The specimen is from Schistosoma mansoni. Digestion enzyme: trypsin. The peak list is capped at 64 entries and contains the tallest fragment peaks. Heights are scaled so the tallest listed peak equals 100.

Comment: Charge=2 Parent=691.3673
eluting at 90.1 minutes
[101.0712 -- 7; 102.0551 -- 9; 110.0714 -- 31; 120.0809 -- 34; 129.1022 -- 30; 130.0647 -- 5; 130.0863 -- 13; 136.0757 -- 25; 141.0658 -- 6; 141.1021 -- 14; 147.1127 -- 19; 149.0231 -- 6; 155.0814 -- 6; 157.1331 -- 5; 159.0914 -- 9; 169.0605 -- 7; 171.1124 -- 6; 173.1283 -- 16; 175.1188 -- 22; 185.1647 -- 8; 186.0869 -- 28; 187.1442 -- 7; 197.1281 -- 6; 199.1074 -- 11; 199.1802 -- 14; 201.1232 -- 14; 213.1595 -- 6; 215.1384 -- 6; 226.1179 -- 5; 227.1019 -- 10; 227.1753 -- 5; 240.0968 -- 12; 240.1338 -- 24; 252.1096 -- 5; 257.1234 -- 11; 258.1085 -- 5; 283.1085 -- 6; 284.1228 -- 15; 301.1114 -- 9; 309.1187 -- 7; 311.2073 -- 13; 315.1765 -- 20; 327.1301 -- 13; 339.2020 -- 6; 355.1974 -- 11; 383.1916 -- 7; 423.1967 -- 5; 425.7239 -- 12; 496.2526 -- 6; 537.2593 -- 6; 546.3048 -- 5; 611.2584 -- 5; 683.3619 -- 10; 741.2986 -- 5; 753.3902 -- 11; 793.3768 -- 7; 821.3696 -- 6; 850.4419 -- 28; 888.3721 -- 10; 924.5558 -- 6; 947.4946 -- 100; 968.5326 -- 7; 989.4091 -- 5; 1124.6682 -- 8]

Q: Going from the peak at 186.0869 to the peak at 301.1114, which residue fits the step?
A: The separation is 115.0245, consistent with aspartate (D) at residue mass 115.0269.

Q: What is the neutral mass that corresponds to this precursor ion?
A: Taking the proton mass 1.00728 off the m/z and then multiplying by 2 gives 1380.720 Da.

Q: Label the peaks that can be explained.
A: 110.07 is imm(H); 129.10 is y1-H2O; 130.09 is y1-NH3; 147.11 is y1; 159.09 is imm(W); 169.06 is b2-NH3; 186.09 is b2; 301.11 is b3; 537.26 is internal HNWV; 546.30 is y4; 683.36 is y5; 968.53 is y8

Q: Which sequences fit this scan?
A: NADLTAIHNWVK
Confidence: near certain

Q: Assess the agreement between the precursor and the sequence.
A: Calculated m/z: 691.3648; error: +3.7 ppm.

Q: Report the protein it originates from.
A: Putative thioredoxin-like protein (A0A3Q0KNS8), residues 222 to 233.